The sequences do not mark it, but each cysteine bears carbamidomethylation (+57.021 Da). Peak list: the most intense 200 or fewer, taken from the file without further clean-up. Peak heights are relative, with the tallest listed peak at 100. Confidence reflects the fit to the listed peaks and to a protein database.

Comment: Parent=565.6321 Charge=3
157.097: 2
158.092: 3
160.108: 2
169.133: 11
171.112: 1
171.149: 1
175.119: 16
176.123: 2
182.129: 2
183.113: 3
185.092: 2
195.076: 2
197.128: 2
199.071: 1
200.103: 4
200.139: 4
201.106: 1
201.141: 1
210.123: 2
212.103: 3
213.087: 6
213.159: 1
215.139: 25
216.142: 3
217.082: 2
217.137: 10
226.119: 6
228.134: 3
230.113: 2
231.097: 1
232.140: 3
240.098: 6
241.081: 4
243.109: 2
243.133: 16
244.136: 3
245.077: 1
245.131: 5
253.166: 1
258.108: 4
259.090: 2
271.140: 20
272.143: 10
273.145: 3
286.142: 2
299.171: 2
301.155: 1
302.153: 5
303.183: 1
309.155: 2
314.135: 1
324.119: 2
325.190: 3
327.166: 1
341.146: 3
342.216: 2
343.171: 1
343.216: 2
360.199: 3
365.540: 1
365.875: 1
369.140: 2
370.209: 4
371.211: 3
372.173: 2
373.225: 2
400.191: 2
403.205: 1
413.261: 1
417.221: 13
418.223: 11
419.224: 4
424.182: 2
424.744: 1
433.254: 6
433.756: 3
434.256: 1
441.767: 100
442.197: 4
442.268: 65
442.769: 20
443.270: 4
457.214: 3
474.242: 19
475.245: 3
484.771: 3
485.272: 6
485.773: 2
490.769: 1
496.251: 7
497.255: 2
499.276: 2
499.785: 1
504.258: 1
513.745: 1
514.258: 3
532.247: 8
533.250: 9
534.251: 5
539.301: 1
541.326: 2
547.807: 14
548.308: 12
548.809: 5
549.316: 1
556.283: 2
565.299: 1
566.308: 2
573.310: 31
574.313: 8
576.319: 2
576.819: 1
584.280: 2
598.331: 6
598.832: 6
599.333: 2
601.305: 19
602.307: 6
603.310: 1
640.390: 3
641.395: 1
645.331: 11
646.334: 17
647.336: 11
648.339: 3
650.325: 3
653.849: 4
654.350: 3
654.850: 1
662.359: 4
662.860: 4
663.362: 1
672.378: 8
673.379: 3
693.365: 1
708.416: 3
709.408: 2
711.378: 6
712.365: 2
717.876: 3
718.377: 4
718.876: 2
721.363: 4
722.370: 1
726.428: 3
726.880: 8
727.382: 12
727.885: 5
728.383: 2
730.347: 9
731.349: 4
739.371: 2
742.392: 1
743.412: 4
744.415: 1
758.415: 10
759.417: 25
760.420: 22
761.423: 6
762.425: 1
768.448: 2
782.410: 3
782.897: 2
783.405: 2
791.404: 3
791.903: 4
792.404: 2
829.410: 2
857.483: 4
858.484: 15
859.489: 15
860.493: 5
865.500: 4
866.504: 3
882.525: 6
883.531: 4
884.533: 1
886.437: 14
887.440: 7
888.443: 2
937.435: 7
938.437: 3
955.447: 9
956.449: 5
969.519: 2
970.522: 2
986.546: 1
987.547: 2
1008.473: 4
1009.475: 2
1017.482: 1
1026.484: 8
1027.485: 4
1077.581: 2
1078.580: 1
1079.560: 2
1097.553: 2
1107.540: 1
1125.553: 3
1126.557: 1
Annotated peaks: 158.092 = y_1-NH3, 175.119 = y_1, 176.123 = y_1 13C, 215.139 = a_2, 216.142 = a_2 13C, 243.133 = b_2, 244.136 = b_2 13C, 309.155 = internal-QTP-H2O, 314.135 = internal-TPD, 327.166 = internal-QTP, 341.146 = internal-DPQ, 372.173 = b_3, 413.261 = y_3-NH3, 433.254 = y_7-NH3^2, 433.756 = y_7-NH3^2 13C, 434.256 = y_7-NH3^2 13C2, 441.767 = y_7^2, 442.268 = y_7^2 13C, 442.769 = y_7^2 13C2, 443.270 = y_7^2 13C3, 490.769 = y_8-NH3^2, 499.276 = y_8^2, 547.807 = y_9^2, 548.308 = y_9^2 13C, 548.809 = y_9^2 13C2, 549.316 = y_9^2 13C3, 598.331 = y_10^2, 598.832 = y_10^2 13C, 599.333 = y_10^2 13C2, 640.390 = y_5-NH3, 641.395 = y_5-NH3 13C, 653.849 = y_11-NH3^2, 654.350 = y_11-NH3^2 13C, 654.850 = y_11-NH3^2 13C2, 662.359 = y_11^2, 662.860 = y_11^2 13C, 663.362 = y_11^2 13C2, 708.416 = internal-PQVQVR, 717.876 = y_12-H2O^2, 718.377 = y_12-H2O^2 13C, 718.876 = y_12-H2O^2 13C2, 726.880 = y_12^2, 727.382 = y_12^2 13C, 727.885 = y_12^2 13C2, 728.383 = y_12^2 13C3, 768.448 = y_6-NH3, 791.404 = y_13^2, 791.903 = y_13^2 13C, 792.404 = y_13^2 13C2, 865.500 = y_7-NH3, 866.504 = y_7-NH3 13C, 882.525 = y_7, 883.531 = y_7 13C, 884.533 = y_7 13C2, 1077.581 = y_9-NH3, 1078.580 = y_9-NH3 13C
Peptide: LEEQTPDPQVQVRR
Match confidence: 0.99
Alternatives: n/a
Mods: none; Chemical formula: C71H119N23O25; Share of listed intensity explained: 39%; Bonds covered: 8 of 13; From protein: Polysaccharide biosynthesis/export protein (SPO1756, Q5LSL1); Taxon: Ruegeria pomeroyi; Observed mass: 1693.874 Da; Order not fixed by the main ion series: P8-R13
Likely co-fragmented peptide: EDIRPGATDAVVNQGR/3 at m/z 566.62, with 232.140 = y_2, 245.077 = b_2, 360.199 = y_3, 474.242 = y_4, 514.258 = b_4, 573.310 = y_5, 672.378 = y_6, 739.371 = b_7, 743.412 = y_7, 955.447 = b_9, 1026.484 = b_10, 1125.553 = b_11

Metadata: The study's record names Alteromonas macleodii and Ruegeria pomeroyi DSS-3. Sample conditions: strain: DSS-3; material: cells; medium: glucose + acetate. Digestion of the proteins employed trypsin. Data acquired on Orbitrap Fusion.